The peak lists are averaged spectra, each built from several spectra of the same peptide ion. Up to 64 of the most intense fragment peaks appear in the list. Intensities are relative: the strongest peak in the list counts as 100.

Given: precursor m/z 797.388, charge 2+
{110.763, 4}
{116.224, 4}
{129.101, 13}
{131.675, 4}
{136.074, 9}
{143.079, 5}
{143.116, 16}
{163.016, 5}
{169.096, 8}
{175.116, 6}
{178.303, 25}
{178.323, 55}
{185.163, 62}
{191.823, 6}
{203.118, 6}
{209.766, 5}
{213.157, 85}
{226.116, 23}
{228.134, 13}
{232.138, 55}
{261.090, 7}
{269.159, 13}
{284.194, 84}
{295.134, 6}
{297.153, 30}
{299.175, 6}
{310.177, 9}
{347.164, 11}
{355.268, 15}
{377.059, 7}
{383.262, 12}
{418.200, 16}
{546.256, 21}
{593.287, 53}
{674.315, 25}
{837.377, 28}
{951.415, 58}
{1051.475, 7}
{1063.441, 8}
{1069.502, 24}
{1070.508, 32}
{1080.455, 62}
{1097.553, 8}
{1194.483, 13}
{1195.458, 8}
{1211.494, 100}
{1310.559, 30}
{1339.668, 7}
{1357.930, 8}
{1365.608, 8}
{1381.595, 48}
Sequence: LVAVMENYQQADGR
Est. probability: 99%
Mods: none
Calculated mass: 1592.7617 Da
Matched intensity: 64%
Backbone bonds with an ion: 12 of 13
Protein match: Serine--tRNA ligase (serS, P0A8L1)
Protein positions: 399-412
Protein's organism: Escherichia coli
Order not fixed by the main ion series: L1-V2
Interpreted peaks: 136.074 is immonium Y | 175.116 is y1 | 185.163 is a2 | 213.157 is b2 | 232.138 is y2 | 261.090 is internal-ME | 284.194 is b3 | 347.164 is y3 | 355.268 is a4 | 383.262 is b4 | 418.200 is y4 | 546.256 is y5 | 674.315 is y6 | 837.377 is y7 | 951.415 is y8 | 1063.441 is y9-NH3 | 1080.455 is y9 | 1194.483 is y10-NH3 | 1211.494 is y10 | 1310.559 is y11 | 1381.595 is y12

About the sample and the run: Derived from Escherichia coli. Fragmentation mode: HCD.